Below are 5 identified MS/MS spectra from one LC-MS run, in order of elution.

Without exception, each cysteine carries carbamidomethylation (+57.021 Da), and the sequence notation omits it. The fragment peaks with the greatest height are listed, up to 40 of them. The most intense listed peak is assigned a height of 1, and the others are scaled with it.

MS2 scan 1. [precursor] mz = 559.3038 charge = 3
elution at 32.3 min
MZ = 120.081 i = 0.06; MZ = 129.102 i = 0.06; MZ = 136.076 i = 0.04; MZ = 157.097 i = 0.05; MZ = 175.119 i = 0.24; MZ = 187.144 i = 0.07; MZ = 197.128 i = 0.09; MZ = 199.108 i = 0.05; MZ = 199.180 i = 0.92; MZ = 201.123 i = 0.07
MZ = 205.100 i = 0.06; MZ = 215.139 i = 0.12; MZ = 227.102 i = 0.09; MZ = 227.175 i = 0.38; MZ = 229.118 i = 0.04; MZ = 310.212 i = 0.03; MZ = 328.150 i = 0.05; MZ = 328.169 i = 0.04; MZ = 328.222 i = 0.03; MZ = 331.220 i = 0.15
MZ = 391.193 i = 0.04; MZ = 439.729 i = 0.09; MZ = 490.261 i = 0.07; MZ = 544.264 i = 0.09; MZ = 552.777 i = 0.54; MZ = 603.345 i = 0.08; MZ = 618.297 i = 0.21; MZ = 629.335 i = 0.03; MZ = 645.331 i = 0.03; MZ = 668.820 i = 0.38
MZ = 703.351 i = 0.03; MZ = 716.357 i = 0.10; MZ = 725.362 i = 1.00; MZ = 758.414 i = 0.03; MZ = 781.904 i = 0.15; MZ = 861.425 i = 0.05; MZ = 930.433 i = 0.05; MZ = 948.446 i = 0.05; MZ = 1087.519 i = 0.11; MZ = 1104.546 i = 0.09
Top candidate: IILTMPETMSVERR
Chance of being right: 99%
PTMs: none; Molecular formula: C71H126N20O22S2; Monoisotopic mass: 1674.8797 Da; Residues the ladder does not order: P6-E7, T8-E12
Fragment matches:
MZ = 120.081 i = 0.06 id = ?; MZ = 129.102 i = 0.06 id = ?; MZ = 136.076 i = 0.04 id = ?; MZ = 157.097 i = 0.05 id = ?; MZ = 175.119 i = 0.24 id = y1; MZ = 187.144 i = 0.07 id = internal LT-CO; MZ = 197.128 i = 0.09 id = internal LT-H2O; MZ = 199.108 i = 0.05 id = internal PE-CO; MZ = 199.180 i = 0.92 id = a2; MZ = 201.123 i = 0.07 id = internal VE-CO
MZ = 205.100 i = 0.06 id = ?; MZ = 215.139 i = 0.12 id = internal LT; MZ = 227.102 i = 0.09 id = internal PE; MZ = 227.175 i = 0.38 id = b2; MZ = 229.118 i = 0.04 id = internal VE; MZ = 310.212 i = 0.03 id = internal ILT-H2O; MZ = 328.150 i = 0.05 id = internal PET; MZ = 328.169 i = 0.04 id = ?; MZ = 328.222 i = 0.03 id = internal ILT; MZ = 331.220 i = 0.15 id = y2
MZ = 391.193 i = 0.04 id = ?; MZ = 439.729 i = 0.09 id = y7^2; MZ = 490.261 i = 0.07 id = ?; MZ = 544.264 i = 0.09 id = y9-NH3^2; MZ = 552.777 i = 0.54 id = y9^2; MZ = 603.345 i = 0.08 id = ?; MZ = 618.297 i = 0.21 id = y10^2; MZ = 629.335 i = 0.03 id = y5-NH3; MZ = 645.331 i = 0.03 id = ?; MZ = 668.820 i = 0.38 id = y11^2
MZ = 703.351 i = 0.03 id = ?; MZ = 716.357 i = 0.10 id = y12-H2O^2; MZ = 725.362 i = 1.00 id = y12^2; MZ = 758.414 i = 0.03 id = ?; MZ = 781.904 i = 0.15 id = y13^2; MZ = 861.425 i = 0.05 id = y7-NH3; MZ = 930.433 i = 0.05 id = ?; MZ = 948.446 i = 0.05 id = ?; MZ = 1087.519 i = 0.11 id = y9-NH3; MZ = 1104.546 i = 0.09 id = y9

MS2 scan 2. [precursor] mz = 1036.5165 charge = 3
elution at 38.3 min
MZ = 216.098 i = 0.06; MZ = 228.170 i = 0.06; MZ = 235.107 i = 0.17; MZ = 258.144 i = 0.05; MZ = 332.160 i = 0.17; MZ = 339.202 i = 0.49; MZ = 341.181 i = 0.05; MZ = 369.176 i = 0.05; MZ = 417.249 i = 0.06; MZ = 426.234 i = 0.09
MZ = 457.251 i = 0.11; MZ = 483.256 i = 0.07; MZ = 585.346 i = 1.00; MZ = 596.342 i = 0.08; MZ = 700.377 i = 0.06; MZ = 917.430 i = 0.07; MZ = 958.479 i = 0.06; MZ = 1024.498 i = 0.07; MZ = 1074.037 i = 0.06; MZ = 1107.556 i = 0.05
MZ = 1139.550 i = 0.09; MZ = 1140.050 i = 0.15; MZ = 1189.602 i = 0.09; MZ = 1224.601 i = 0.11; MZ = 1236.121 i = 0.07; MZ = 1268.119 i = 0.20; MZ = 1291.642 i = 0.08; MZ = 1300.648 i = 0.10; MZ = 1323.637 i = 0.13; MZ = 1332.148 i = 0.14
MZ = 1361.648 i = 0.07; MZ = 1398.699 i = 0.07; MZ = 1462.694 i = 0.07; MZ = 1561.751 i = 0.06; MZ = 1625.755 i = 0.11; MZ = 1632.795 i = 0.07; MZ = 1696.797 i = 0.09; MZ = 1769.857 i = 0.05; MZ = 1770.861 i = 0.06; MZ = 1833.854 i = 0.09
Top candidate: YAPIQSGIMVTIHAYTGDQM[Oxidation]TLDGPQRK
Chance of being right: 99%
PTMs: oxidation on M20; Molecular formula: C135H215N37O43S2; Monoisotopic mass: 3106.5216 Da; Residues the ladder does not order: Y1-A2, G7-I8, T11-I12, G17-D18, Q19-L22, G24-K28
Fragment matches:
MZ = 216.098 i = 0.06 id = internal QS; MZ = 228.170 i = 0.06 id = ?; MZ = 235.107 i = 0.17 id = b2; MZ = 258.144 i = 0.05 id = internal SGI; MZ = 332.160 i = 0.17 id = b3; MZ = 339.202 i = 0.49 id = internal PIQ; MZ = 341.181 i = 0.05 id = ?; MZ = 369.176 i = 0.05 id = ?; MZ = 417.249 i = 0.06 id = ?; MZ = 426.234 i = 0.09 id = internal PIQS
MZ = 457.251 i = 0.11 id = ?; MZ = 483.256 i = 0.07 id = internal PIQSG; MZ = 585.346 i = 1.00 id = y5; MZ = 596.342 i = 0.08 id = internal PIQSGI; MZ = 700.377 i = 0.06 id = y6; MZ = 917.430 i = 0.07 id = y16^2; MZ = 958.479 i = 0.06 id = y26^3; MZ = 1024.498 i = 0.07 id = y18^2; MZ = 1074.037 i = 0.06 id = y19^2; MZ = 1107.556 i = 0.05 id = y20-CH4SO^2
MZ = 1139.550 i = 0.09 id = y20^2; MZ = 1140.050 i = 0.15 id = y20^2 M+1; MZ = 1189.602 i = 0.09 id = y10; MZ = 1224.601 i = 0.11 id = y22^2; MZ = 1236.121 i = 0.07 id = y23-CH4SO^2; MZ = 1268.119 i = 0.20 id = y23^2; MZ = 1291.642 i = 0.08 id = ?; MZ = 1300.648 i = 0.10 id = ?; MZ = 1323.637 i = 0.13 id = y24-NH3^2; MZ = 1332.148 i = 0.14 id = y24^2
MZ = 1361.648 i = 0.07 id = y12; MZ = 1398.699 i = 0.07 id = y13-CH4SO; MZ = 1462.694 i = 0.07 id = y13; MZ = 1561.751 i = 0.06 id = y14-CH4SO; MZ = 1625.755 i = 0.11 id = y14; MZ = 1632.795 i = 0.07 id = y15-CH4SO; MZ = 1696.797 i = 0.09 id = y15; MZ = 1769.857 i = 0.05 id = y16-CH4SO; MZ = 1770.861 i = 0.06 id = y16-CH4SO M+1; MZ = 1833.854 i = 0.09 id = y16

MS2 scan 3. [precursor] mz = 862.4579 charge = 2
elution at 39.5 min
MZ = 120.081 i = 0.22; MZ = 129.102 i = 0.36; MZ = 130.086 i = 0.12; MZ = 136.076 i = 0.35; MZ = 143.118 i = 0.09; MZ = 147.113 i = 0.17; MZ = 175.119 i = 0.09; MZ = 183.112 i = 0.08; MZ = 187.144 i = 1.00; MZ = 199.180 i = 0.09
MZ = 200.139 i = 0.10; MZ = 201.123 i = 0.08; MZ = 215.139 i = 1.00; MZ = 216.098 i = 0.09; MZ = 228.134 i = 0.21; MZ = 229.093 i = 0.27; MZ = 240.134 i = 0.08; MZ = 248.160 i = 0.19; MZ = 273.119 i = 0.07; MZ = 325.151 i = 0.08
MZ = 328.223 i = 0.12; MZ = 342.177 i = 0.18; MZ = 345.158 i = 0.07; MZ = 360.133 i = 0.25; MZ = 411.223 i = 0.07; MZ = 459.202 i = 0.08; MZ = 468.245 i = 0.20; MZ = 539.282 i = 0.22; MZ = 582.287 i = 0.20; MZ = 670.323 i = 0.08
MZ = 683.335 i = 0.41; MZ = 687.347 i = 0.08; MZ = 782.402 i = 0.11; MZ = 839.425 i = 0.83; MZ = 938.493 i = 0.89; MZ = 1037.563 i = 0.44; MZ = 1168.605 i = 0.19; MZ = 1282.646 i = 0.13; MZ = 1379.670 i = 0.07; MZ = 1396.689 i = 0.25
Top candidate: TLINNMVVGVTNGYTK
Chance of being right: 99%
PTMs: none; Molecular formula: C75H126N20O24S; Monoisotopic mass: 1722.8975 Da; Residues the ladder does not order: T1-L2
Fragment matches:
MZ = 120.081 i = 0.22 id = ?; MZ = 129.102 i = 0.36 id = y1-H2O; MZ = 130.086 i = 0.12 id = y1-NH3; MZ = 136.076 i = 0.35 id = imm Y; MZ = 143.118 i = 0.09 id = ?; MZ = 147.113 i = 0.17 id = y1; MZ = 175.119 i = 0.09 id = ?; MZ = 183.112 i = 0.08 id = internal VT-H2O; MZ = 187.144 i = 1.00 id = a2; MZ = 199.180 i = 0.09 id = ?
MZ = 200.139 i = 0.10 id = internal IN-CO; MZ = 201.123 i = 0.08 id = internal VT; MZ = 215.139 i = 1.00 id = b2; MZ = 216.098 i = 0.09 id = internal TN; MZ = 228.134 i = 0.21 id = internal IN; MZ = 229.093 i = 0.27 id = internal NN; MZ = 240.134 i = 0.08 id = ?; MZ = 248.160 i = 0.19 id = y2; MZ = 273.119 i = 0.07 id = internal TNG; MZ = 325.151 i = 0.08 id = ?
MZ = 328.223 i = 0.12 id = b3; MZ = 342.177 i = 0.18 id = internal INN; MZ = 345.158 i = 0.07 id = internal NMV; MZ = 360.133 i = 0.25 id = internal NNM; MZ = 411.223 i = 0.07 id = y3; MZ = 459.202 i = 0.08 id = internal NNMV; MZ = 468.245 i = 0.20 id = y4; MZ = 539.282 i = 0.22 id = b5-NH3; MZ = 582.287 i = 0.20 id = y5; MZ = 670.323 i = 0.08 id = b6-NH3
MZ = 683.335 i = 0.41 id = y6; MZ = 687.347 i = 0.08 id = b6; MZ = 782.402 i = 0.11 id = y7; MZ = 839.425 i = 0.83 id = y8; MZ = 938.493 i = 0.89 id = y9; MZ = 1037.563 i = 0.44 id = y10; MZ = 1168.605 i = 0.19 id = y11; MZ = 1282.646 i = 0.13 id = y12; MZ = 1379.670 i = 0.07 id = y13-NH3; MZ = 1396.689 i = 0.25 id = y13

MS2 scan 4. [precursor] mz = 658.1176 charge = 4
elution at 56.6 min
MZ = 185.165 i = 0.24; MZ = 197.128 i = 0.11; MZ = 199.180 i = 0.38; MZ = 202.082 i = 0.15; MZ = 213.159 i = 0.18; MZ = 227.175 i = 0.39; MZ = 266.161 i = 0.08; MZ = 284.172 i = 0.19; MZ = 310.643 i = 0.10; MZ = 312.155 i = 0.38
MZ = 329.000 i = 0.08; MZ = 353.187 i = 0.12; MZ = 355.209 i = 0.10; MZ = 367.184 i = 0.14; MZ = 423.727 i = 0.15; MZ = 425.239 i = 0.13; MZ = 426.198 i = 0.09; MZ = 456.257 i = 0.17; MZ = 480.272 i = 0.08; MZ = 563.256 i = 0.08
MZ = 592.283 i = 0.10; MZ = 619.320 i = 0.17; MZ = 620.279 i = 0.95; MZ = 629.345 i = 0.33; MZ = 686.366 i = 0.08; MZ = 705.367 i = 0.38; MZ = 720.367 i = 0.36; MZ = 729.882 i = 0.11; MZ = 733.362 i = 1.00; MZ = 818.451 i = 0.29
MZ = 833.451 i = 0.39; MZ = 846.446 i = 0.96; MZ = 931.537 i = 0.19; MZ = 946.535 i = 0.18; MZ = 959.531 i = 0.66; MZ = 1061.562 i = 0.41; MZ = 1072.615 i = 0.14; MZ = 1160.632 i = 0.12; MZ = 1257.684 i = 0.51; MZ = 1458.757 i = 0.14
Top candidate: RDYQGILLIVSNPVDILTYTAHK
Chance of being right: 99%
PTMs: none; Molecular formula: C120H193N31O35; Monoisotopic mass: 2628.4275 Da; Residues the ladder does not order: R1-Q4, H22-K23
Fragment matches:
MZ = 185.165 i = 0.24 id = internal IV-CO; MZ = 197.128 i = 0.11 id = internal PV; MZ = 199.180 i = 0.38 id = internal IL-CO; MZ = 202.082 i = 0.15 id = internal SN; MZ = 213.159 i = 0.18 id = internal IV; MZ = 227.175 i = 0.39 id = internal IL; MZ = 266.161 i = 0.08 id = y2-H2O; MZ = 284.172 i = 0.19 id = y2; MZ = 310.643 i = 0.10 id = b5^2; MZ = 312.155 i = 0.38 id = internal PVD
MZ = 329.000 i = 0.08 id = ?; MZ = 353.187 i = 0.12 id = ?; MZ = 355.209 i = 0.10 id = y3; MZ = 367.184 i = 0.14 id = b6^2; MZ = 423.727 i = 0.15 id = b7^2; MZ = 425.239 i = 0.13 id = internal PVDI; MZ = 426.198 i = 0.09 id = internal NPVD; MZ = 456.257 i = 0.17 id = y4; MZ = 480.272 i = 0.08 id = b8^2; MZ = 563.256 i = 0.08 id = b4
MZ = 592.283 i = 0.10 id = a5; MZ = 619.320 i = 0.17 id = y5; MZ = 620.279 i = 0.95 id = b5; MZ = 629.345 i = 0.33 id = y11^2; MZ = 686.366 i = 0.08 id = y12^2; MZ = 705.367 i = 0.38 id = a6; MZ = 720.367 i = 0.36 id = y6; MZ = 729.882 i = 0.11 id = y13^2; MZ = 733.362 i = 1.00 id = b6; MZ = 818.451 i = 0.29 id = a7
MZ = 833.451 i = 0.39 id = y7; MZ = 846.446 i = 0.96 id = b7; MZ = 931.537 i = 0.19 id = a8; MZ = 946.535 i = 0.18 id = y8; MZ = 959.531 i = 0.66 id = b8; MZ = 1061.562 i = 0.41 id = y9; MZ = 1072.615 i = 0.14 id = b9; MZ = 1160.632 i = 0.12 id = y10; MZ = 1257.684 i = 0.51 id = y11; MZ = 1458.757 i = 0.14 id = y13

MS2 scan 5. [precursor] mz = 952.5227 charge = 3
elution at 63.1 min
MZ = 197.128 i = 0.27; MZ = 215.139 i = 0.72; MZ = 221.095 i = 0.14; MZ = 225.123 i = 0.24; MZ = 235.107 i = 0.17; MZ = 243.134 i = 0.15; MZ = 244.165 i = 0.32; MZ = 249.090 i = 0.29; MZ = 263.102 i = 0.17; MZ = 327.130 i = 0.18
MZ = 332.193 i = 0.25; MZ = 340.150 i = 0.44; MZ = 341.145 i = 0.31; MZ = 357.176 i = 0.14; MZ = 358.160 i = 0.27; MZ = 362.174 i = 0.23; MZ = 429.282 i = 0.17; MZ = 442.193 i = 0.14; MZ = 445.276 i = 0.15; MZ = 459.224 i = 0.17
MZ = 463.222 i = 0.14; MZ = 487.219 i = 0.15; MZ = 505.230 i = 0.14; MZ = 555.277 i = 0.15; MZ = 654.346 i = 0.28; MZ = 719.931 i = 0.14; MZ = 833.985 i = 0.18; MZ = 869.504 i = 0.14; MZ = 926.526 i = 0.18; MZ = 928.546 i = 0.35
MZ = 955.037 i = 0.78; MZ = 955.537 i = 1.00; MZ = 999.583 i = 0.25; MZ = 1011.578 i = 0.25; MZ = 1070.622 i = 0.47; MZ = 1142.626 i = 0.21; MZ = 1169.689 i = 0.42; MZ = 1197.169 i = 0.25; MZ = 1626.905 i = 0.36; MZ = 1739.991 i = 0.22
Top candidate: TLM[Oxidation]TPQDTLVIGADTIVAAGSEILGKPK
Chance of being right: 90%
PTMs: oxidation on M3; Molecular formula: C125H215N31O42S; Monoisotopic mass: 2854.5362 Da; Residues the ladder does not order: T1-L2, P5-V10, G12-I16, G20-L24, G25-K26, P27-K28
Fragment matches:
MZ = 197.128 i = 0.27 id = b2-H2O; MZ = 215.139 i = 0.72 id = b2; MZ = 221.095 i = 0.14 id = ?; MZ = 225.123 i = 0.24 id = ?; MZ = 235.107 i = 0.17 id = ?; MZ = 243.134 i = 0.15 id = ?; MZ = 244.165 i = 0.32 id = y2; MZ = 249.090 i = 0.29 id = ?; MZ = 263.102 i = 0.17 id = ?; MZ = 327.130 i = 0.18 id = ?
MZ = 332.193 i = 0.25 id = ?; MZ = 340.150 i = 0.44 id = ?; MZ = 341.145 i = 0.31 id = internal PQD; MZ = 357.176 i = 0.14 id = internal IGAD; MZ = 358.160 i = 0.27 id = ?; MZ = 362.174 i = 0.23 id = b3; MZ = 429.282 i = 0.17 id = y4; MZ = 442.193 i = 0.14 id = internal TPQD; MZ = 445.276 i = 0.15 id = ?; MZ = 459.224 i = 0.17 id = internal LM[Oxidation]TP
MZ = 463.222 i = 0.14 id = b4; MZ = 487.219 i = 0.15 id = ?; MZ = 505.230 i = 0.14 id = ?; MZ = 555.277 i = 0.15 id = internal PQDTL; MZ = 654.346 i = 0.28 id = internal PQDTLV; MZ = 719.931 i = 0.14 id = ?; MZ = 833.985 i = 0.18 id = ?; MZ = 869.504 i = 0.14 id = ?; MZ = 926.526 i = 0.18 id = ?; MZ = 928.546 i = 0.35 id = y9
MZ = 955.037 i = 0.78 id = ?; MZ = 955.537 i = 1.00 id = ?; MZ = 999.583 i = 0.25 id = y10; MZ = 1011.578 i = 0.25 id = ?; MZ = 1070.622 i = 0.47 id = y11; MZ = 1142.626 i = 0.21 id = ?; MZ = 1169.689 i = 0.42 id = y12; MZ = 1197.169 i = 0.25 id = y24^2; MZ = 1626.905 i = 0.36 id = y17; MZ = 1739.991 i = 0.22 id = y18

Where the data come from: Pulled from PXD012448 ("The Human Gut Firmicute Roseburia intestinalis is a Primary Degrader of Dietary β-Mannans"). Source species: Roseburia intestinalis L1-82. The study asks how the gut Firmicute Roseburia intestinalis degrades dietary β-mannans. Cultures grown on YCFA with glucose or acetylated galactoglucomannan (AcGGM) as sole carbon source were compared by label-free proteomics of gel-fractionated proteins. Recorded for this sample: strain: L1-82; genome: PRJNA30005; medium: YCFA with 0.5% glucose; time: mid-exponential phase. Peptides were produced with trypsin as the protease. Acquisition: HCD on Q Exactive.